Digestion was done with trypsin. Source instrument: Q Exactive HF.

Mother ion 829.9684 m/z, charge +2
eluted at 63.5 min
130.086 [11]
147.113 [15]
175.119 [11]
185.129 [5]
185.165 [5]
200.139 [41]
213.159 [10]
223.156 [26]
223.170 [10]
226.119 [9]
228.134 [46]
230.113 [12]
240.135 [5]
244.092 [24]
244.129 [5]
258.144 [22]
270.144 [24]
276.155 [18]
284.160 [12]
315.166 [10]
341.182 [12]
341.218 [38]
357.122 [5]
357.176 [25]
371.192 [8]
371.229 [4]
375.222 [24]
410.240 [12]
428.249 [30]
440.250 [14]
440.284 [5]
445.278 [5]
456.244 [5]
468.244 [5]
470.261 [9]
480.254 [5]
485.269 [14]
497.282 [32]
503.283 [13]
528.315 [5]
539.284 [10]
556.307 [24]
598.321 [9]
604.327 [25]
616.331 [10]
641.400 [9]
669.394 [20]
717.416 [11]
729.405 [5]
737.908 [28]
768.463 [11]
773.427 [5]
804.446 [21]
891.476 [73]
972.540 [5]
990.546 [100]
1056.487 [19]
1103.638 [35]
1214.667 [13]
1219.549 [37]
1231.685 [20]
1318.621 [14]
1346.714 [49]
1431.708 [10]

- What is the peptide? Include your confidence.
  IAKDQIVSSLTQVEK
Probability correct: 99%

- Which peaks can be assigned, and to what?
  y9 (990.546), y8 (891.476), y12 (1346.714), QV internal (228.134), AK internal (200.139), QIV internal (341.218), y10 (1103.638), b4 (428.249), y13++ (737.908), y5 (604.327), DQI internal (357.176), y3 (375.222), b5 (556.307), DQ internal (244.092), y2-H2O (258.144), y7 (804.446), y11 (1231.685), b6 (669.394), y2 (276.155), y1 (147.113), y4-H2O (485.269), y4 (503.283), y11-NH3 (1214.667), TQ internal (230.113), b4-H2O (410.240), y1-NH3 (130.086), y6 (717.416), b7 (768.463), b5-NH3 (539.284), AKD internal (315.166), IV internal (213.159), a6 (641.400), IV-CO internal (185.165), y13-NH3++ (729.405), DQIV internal (456.244), KD internal (244.129), b2 (185.129), y14++ (773.427), y9-H2O (972.540), b10++ (528.315)